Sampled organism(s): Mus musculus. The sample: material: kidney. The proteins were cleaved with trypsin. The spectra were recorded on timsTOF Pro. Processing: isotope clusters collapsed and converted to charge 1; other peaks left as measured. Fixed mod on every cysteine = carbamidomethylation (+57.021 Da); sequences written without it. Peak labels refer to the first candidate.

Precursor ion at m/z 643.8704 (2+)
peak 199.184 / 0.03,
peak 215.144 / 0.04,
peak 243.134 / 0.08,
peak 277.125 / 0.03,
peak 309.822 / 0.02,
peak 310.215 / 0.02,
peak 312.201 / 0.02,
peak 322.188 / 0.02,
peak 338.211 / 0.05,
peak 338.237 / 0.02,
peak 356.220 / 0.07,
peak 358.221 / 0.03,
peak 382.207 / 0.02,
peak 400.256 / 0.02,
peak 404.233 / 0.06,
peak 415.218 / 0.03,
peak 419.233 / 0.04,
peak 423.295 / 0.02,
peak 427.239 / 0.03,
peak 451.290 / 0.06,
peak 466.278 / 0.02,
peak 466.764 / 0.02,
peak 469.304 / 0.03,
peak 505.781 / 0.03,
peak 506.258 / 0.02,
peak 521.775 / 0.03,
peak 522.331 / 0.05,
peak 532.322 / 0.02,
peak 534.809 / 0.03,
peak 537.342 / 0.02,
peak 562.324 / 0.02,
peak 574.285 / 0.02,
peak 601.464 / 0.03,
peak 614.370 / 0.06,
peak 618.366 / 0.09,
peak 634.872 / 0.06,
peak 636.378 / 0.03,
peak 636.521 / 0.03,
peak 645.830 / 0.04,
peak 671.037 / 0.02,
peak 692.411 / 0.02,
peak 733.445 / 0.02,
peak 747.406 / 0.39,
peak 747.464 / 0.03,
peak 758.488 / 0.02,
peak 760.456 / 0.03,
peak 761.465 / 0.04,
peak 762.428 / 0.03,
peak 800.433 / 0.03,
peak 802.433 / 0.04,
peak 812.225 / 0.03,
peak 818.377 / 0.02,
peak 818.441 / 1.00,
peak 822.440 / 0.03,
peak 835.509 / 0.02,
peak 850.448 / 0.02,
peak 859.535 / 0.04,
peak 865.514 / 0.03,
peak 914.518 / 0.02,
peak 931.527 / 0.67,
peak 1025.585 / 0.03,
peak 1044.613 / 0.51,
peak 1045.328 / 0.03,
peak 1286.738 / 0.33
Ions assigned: y3 +WAK (404.23), y4 +K(+86.04) (618.37), y5 +E (747.41), y6 +A (818.44), y7 +L (931.53), y8 +L (1044.61), b2 +EL (243.13), b3 +L (356.22), b4 +L (469.30), y6-18 (800.43), b3-18 (338.21), b4-18 (451.29), b5-18 (522.33), b7-18 (865.51), parent-18^2+ (634.87), parent (1286.74), int. AEK(+86.04) (415.22)
Potential peptides: {"ELLLAEK(+86.04)WAK": "90%"}
Calculated monoisotopic mass: 1285.7282 Da | Error: -1.5 ppm | Bond coverage: 6 of 9 | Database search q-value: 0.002 | Measured neutral mass: 1285.726 Da | Order not shown by the fragments: E1-L2, W8-K10